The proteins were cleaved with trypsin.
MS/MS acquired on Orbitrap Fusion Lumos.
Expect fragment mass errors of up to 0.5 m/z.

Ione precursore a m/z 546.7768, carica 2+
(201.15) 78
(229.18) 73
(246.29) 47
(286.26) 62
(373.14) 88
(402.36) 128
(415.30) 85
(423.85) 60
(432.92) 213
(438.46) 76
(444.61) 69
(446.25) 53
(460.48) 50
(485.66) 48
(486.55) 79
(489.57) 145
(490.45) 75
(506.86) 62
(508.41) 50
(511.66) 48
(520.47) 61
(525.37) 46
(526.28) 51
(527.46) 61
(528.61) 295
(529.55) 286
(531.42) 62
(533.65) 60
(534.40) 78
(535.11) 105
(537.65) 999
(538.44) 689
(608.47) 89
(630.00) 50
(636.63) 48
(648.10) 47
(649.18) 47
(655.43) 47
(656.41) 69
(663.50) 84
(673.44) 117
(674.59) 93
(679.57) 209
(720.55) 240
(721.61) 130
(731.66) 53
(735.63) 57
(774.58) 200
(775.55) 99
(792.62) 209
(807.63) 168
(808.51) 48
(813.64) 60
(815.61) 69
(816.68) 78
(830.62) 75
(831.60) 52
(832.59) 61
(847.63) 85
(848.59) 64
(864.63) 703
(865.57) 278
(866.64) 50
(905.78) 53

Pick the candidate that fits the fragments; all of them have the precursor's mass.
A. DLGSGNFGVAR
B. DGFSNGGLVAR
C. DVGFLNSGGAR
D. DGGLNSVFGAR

DLGSGNFGVAR, candidate A. Matching the b and y ions to the spectrum gives 12 for A, 5 for B, 4 for C and 5 for D.

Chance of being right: 0.99
Peak annotations:
| m/z | ion |
|---|---|
| 246.29 | y2 |
| 402.36 | y4 |
| 663.50 | y6 |
| 720.55 | y7 |
| 807.63 | y8 |
| 864.63 | y9 |
| 432.92 | y9++ |
| 489.57 | y10++ |
| 286.26 | b3 |
| 373.14 | b4 |
| 847.63 | b9 |
| 526.28 | b6-H2O |
| 527.46 | b6-NH3 |
| 673.44 | b7-H2O |
| 830.62 | b9-NH3 |
| 201.15 | a2 |
| 537.65 | p-H2O++ |
| 721.61 | y7 iso1 |
| 808.51 | y8 iso1 |
| 831.60 | b9-NH3 iso1 |
| 865.57 | y9 iso1 |